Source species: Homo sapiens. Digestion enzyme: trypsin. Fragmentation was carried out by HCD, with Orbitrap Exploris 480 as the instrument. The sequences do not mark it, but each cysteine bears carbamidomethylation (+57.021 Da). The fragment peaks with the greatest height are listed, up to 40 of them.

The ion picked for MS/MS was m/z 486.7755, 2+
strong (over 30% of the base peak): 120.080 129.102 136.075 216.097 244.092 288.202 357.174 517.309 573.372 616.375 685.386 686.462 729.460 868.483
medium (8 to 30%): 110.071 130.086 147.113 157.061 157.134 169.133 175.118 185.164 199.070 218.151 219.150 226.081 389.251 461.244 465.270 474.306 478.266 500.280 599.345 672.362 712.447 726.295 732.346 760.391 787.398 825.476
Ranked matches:
1. NELLEAKR [more likely than not, 75%]
Observed mass: 971.536 Da
Peaks accounted for: 175.12 y1 +R; 616.38 y5; 729.46 y6 +L; 244.09 b2 +NE; 357.17 b3 +L; 599.35 y5-NH3; 226.08 b2-H2O; 216.10 a2; 478.27 parent-NH3²⁺